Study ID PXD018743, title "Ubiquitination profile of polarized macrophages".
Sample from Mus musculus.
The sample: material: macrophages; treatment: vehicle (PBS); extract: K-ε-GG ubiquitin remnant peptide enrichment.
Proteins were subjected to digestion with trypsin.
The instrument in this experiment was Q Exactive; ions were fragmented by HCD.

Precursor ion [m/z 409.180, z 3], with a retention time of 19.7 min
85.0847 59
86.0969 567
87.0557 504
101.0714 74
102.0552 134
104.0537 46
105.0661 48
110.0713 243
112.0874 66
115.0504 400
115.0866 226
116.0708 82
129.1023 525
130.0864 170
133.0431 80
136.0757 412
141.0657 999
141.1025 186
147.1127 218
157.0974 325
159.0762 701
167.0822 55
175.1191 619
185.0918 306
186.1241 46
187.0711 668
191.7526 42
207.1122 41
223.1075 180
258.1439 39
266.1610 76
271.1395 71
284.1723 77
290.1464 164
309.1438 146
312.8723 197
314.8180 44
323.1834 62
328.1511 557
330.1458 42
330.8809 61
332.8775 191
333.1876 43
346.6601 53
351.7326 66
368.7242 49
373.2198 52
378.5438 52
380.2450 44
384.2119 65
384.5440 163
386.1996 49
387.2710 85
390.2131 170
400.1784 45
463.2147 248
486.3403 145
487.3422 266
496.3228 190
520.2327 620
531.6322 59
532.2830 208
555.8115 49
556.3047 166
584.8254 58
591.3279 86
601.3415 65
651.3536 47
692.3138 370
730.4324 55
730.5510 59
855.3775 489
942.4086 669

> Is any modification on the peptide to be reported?
Yes, record carbamidomethylation on C6 and a diglycine remnant of ubiquitin on K7.

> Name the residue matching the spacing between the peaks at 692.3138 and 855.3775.
The gap is 163.0637, which matches tyrosine (Y), residue mass 163.0633.

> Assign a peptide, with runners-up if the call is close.
* ADPSYC(+57.02)K(+114.04)DR - firm

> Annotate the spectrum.
imm. R-NH3 112.0874 | imm. C(cam) 133.0431 | imm. Y 136.0757 | a2 159.0762 | y1 175.1191 | b2 187.0711 | y2 290.1464 | y4²⁺ 346.6601 | y7²⁺ 520.2327 | y3 532.2830 | y4 692.3138 | y5 855.3775 | y6 942.4086